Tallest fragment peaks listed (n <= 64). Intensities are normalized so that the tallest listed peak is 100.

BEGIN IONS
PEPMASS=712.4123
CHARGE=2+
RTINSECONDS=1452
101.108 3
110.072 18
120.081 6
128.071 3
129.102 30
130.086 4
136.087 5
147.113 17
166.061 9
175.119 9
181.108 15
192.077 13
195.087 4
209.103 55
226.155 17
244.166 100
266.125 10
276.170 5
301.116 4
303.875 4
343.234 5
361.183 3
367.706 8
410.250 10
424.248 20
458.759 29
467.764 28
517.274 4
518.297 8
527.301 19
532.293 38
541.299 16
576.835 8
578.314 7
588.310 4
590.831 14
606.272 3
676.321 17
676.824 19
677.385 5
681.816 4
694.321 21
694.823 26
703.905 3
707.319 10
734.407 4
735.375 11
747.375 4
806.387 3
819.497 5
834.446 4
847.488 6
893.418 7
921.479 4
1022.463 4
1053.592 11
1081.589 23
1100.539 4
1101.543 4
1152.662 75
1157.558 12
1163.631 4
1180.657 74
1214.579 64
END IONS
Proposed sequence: LRNGHVGISFVPK
Confidence: firm, 98%
Formula: C65H106N20O16 | Error: +0.3 ppm | Explained intensity: 58% | Protein match: Filamin-A (FLNA, P21333) | Position in protein: 2002-2014 | Neutral mass: 1422.810 Da | Order taken from the database: L1-H5
Explained peaks:
| m/z | ion |
|---|---|
| 147.113 | y1 |
| 244.166 | y2 |
| 343.234 | y3 |
| 578.314 | b5 |
| 677.385 | b6 |
| 734.407 | b7 |
| 367.706 | b7²⁺ |
| 847.488 | b8 |
| 424.248 | b8²⁺ |
| 467.764 | b9²⁺ |
| 1081.589 | b10 |
| 541.299 | b10²⁺ |
| 1180.657 | b11 |
| 590.831 | b11²⁺ |
| 129.102 | y1-H2O |
| 130.086 | y1-NH3 |
| 226.155 | y2-H2O |
| 458.759 | b9-H2O²⁺ |
| 532.293 | b10-H2O²⁺ |
| 1163.631 | b11-NH3 |
| 819.497 | a8 |
| 1053.592 | a10 |
| 1152.662 | a11 |
| 703.905 | p-NH3²⁺ |
| 195.087 | internal-GH |
| 101.108 | imm. K |
| 110.072 | imm. H |
| 120.081 | imm. F |

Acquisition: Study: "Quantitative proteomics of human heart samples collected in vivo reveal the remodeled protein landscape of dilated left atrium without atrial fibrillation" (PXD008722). The sample was taken from Homo sapiens. Recorded for this sample: material: right atrium biopsy; clinical group: mitral valve regurgitation; fraction: 6. Proteolysis: trypsin. For these measurements the instrument was Q Exactive and fragmentation was done by HCD.